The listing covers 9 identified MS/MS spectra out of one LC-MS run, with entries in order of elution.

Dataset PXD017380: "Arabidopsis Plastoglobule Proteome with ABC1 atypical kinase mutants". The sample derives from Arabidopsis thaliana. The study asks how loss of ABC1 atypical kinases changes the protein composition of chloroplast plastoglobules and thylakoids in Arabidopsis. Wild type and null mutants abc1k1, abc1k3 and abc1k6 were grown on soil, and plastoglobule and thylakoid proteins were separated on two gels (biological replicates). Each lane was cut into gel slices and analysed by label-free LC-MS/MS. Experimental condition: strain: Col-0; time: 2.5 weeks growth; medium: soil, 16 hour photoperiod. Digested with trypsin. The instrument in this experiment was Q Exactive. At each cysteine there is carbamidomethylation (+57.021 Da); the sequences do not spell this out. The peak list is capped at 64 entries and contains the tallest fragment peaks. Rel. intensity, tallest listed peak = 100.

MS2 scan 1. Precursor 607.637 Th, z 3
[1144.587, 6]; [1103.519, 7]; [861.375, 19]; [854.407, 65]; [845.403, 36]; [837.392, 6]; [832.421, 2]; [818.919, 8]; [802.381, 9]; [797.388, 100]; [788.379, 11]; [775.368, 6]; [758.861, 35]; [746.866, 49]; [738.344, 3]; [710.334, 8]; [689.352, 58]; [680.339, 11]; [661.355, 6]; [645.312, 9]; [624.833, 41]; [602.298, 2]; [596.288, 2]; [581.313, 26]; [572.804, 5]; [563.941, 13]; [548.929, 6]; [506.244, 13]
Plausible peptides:
* INTDESPNTANRYGIR: 90%
Modifications: none | Intensity explained: 71% | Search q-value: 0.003
Marked peaks:
mz,ion
572.804,y10-NH3^2+
581.313,y10^2+
624.833,y11^2+
689.352,y12^2+
738.344,y13-NH3^2+
746.866,y13^2+
788.379,y14-H2O^2+
797.388,y14^2+
845.403,y15-H2O^2+
854.407,y15^2+
1144.587,y10-NH3

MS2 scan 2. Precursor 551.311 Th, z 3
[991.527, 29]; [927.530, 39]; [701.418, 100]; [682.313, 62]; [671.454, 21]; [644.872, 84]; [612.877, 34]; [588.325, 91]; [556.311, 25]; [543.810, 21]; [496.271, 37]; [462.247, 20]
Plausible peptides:
* SYLIAISGEKKPAM(ox)K: 90%
Modifications: oxidation on M14 | Intensity explained: 81% | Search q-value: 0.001
Marked peaks:
mz,ion
462.247,y4
496.271,y9^2+
543.810,y10-H2O^2+
588.325,y11^2+
612.877,y12-CH4SO^2+
644.872,y12^2+
701.418,y13^2+
927.530,y9-CH4SO
991.527,y9

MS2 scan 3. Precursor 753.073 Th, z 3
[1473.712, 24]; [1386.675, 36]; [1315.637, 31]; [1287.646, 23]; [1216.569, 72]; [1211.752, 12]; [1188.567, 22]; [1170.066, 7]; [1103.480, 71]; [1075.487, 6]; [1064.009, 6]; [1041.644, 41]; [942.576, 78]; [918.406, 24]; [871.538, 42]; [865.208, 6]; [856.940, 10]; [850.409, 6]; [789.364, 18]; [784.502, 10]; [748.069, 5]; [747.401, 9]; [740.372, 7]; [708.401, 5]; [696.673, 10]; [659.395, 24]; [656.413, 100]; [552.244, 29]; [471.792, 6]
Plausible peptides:
* AARETMEEQGLVASKPVAITR: 90%
Modifications: none | Intensity explained: 88% | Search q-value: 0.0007
Marked peaks:
mz,ion
471.792,y9^2+
552.244,b10^2+
656.413,y6
747.401,parent-NH3^3+
784.502,y7
789.364,b7
871.538,y8
918.406,b8
942.576,y9
1041.644,y10
1075.487,a10
1103.480,b10
1188.567,a11
1211.752,y12
1216.569,b11
1287.646,a12
1315.637,b12
1386.675,b13
1473.712,b14

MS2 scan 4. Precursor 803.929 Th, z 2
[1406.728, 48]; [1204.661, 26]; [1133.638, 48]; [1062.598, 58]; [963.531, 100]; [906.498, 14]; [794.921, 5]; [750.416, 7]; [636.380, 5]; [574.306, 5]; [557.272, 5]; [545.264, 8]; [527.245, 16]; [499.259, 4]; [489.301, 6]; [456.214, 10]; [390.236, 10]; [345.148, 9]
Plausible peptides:
* SISDAAVGGVNFVKDK: 99%
Modifications: none | Intensity explained: 94% | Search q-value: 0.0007
Marked peaks:
mz,ion
390.236,y3
456.214,b5-H2O
489.301,y4
527.245,b6-H2O
545.264,b6
636.380,y5
750.416,y6
794.921,parent-H2O^2+
906.498,y8
963.531,y9
1062.598,y10
1133.638,y11
1204.661,y12
1406.728,y14

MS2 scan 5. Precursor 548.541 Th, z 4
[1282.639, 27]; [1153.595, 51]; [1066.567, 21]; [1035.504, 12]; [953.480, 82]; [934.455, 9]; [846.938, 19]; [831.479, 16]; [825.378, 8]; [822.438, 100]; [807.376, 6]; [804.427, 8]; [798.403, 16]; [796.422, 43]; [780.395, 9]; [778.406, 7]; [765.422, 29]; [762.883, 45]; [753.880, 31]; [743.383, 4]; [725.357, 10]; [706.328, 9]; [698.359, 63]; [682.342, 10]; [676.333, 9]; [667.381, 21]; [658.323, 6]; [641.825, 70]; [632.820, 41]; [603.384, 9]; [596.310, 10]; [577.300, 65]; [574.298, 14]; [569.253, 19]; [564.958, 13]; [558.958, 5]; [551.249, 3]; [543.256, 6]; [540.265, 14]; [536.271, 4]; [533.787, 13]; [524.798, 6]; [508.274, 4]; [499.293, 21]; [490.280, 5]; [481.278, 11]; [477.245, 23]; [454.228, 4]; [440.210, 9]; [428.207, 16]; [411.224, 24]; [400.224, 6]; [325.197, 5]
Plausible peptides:
* VKPSSPAELESLMGPKEYTK: 99%
Modifications: none | Intensity explained: 80% | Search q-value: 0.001
Marked peaks:
mz,ion
411.224,y3
477.245,y8^2+
481.278,b5-H2O
499.293,b5
533.787,y9^2+
540.265,y4
564.958,y15^3+
577.300,y10^2+
632.820,y11-H2O^2+
641.825,y11^2+
667.381,b7
682.342,b19^3+
698.359,y12^2+
753.880,b15-NH3^2+
762.883,y13^2+
765.422,y6
778.406,b8-H2O
796.422,b8
798.403,y14^2+
804.427,y7-H2O
822.438,y7
846.938,y15^2+
953.480,y8
1066.567,y9
1153.595,y10
1282.639,y11

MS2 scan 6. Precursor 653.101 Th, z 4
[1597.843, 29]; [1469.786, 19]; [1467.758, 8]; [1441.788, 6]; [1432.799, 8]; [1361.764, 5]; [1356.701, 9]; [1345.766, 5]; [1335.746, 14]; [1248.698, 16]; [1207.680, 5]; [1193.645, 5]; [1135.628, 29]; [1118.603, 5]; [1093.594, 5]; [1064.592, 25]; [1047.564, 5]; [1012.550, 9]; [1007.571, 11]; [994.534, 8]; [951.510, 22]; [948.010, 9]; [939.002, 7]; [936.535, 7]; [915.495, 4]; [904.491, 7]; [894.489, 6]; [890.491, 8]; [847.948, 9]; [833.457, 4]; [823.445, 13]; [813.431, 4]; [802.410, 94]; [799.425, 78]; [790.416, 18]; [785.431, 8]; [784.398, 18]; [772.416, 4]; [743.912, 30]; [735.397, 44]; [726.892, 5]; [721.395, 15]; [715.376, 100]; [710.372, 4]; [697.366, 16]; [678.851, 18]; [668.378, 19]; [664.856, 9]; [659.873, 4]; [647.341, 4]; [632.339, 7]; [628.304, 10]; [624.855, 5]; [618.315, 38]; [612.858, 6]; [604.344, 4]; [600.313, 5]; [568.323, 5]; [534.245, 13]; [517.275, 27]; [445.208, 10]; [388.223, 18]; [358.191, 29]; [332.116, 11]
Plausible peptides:
* DFSLALKDRFYIQPLSPTEAAAR: 99%
Modifications: none | Intensity explained: 63% | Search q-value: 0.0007
Marked peaks:
mz,ion
358.191,y7^2+
445.208,b4-H2O
517.275,y5
600.313,y6-H2O
618.315,y6
632.339,b16^3+
647.341,b6
678.851,b11^2+
697.366,y7-H2O
715.376,y7
726.892,b12-NH3^2+
735.397,b12^2+
784.398,y8-H2O
790.416,b13-H2O^2+
799.425,b13^2+
802.410,y8
847.948,b14^2+
904.491,b15^2+
915.495,y9
939.002,b16-H2O^2+
948.010,b16^2+
994.534,y10-H2O
1012.550,y10
1193.645,b10
1356.701,b11
1441.788,a12
1469.786,b12
1597.843,b13

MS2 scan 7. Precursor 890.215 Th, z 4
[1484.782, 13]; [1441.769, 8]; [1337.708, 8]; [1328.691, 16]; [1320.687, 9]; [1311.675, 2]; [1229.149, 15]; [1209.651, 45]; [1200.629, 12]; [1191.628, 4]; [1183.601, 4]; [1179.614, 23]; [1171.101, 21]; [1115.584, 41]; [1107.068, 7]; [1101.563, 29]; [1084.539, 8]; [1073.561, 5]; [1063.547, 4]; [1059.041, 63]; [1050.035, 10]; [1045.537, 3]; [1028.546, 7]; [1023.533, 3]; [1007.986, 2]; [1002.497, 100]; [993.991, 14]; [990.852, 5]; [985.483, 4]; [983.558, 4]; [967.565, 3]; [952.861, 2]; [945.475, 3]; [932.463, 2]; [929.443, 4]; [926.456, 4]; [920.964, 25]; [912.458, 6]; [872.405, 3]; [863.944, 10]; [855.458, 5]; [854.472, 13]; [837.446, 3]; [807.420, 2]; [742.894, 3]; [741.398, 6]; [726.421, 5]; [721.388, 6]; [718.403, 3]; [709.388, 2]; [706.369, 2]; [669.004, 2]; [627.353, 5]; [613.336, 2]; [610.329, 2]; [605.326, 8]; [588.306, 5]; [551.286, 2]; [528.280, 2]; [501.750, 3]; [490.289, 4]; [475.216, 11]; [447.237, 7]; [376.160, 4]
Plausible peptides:
* (pyro)-QTYVLDKNGVVQLIYNNQFQPEKHIDETLK: 99%
Modifications: cyclisation to pyroglutamate on the N-terminus | Intensity explained: 85% | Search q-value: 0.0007
Marked peaks:
mz,ion
475.216,b4
490.289,y4
501.750,b9^2+
551.286,b10^2+
588.306,b5
706.369,y17^3+
718.403,y6
721.388,b13^2+
742.894,y12^2+
837.446,y7-H2O
855.458,y7
863.944,y14^2+
912.458,y15-NH3^2+
920.964,y15^2+
945.475,b8
983.558,y8
990.852,y25^3+
993.991,y16-NH3^2+
1002.497,b9
1023.533,b26^3+
1028.546,y26^3+
1050.035,y17-H2O^2+
1059.041,y17^2+
1073.561,a10
1084.539,b10-NH3
1101.563,b10
1107.068,y18-NH3^2+
1115.584,y18^2+
1171.101,y19-NH3^2+
1179.614,y19^2+
1183.601,b11-NH3
1200.629,b11
1209.651,y10
1229.149,y20^2+
1311.675,b12-NH3
1320.687,y11-NH3
1328.691,b12
1337.708,y11
1441.769,b13
1484.782,y12

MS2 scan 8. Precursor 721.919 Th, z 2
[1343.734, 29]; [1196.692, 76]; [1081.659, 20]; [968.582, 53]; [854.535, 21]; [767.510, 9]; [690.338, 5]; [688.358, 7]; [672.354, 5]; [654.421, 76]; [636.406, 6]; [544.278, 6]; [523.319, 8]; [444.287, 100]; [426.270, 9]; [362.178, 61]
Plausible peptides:
* VFDINSLPLPSKL: 99%
Modifications: none | Intensity explained: 81% | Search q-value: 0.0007
Marked peaks:
mz,ion
426.270,y4-H2O
444.287,y4
636.406,y6-H2O
654.421,y6
767.510,y7
854.535,y8
968.582,y9
1081.659,y10
1196.692,y11
1343.734,y12

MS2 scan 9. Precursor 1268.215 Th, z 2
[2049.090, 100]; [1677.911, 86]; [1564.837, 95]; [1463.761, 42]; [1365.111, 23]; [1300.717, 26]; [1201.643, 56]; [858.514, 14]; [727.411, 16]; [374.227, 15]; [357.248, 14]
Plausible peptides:
* FLILGGGSLLTYVSANSTGDVLPIK: 90%
Modifications: none | Intensity explained: 92% | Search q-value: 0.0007
Marked peaks:
mz,ion
357.248,y3
727.411,b8-H2O
858.514,b9
1201.643,y12
1300.717,y13
1463.761,y14
1564.837,y15
1677.911,y16
2049.090,y21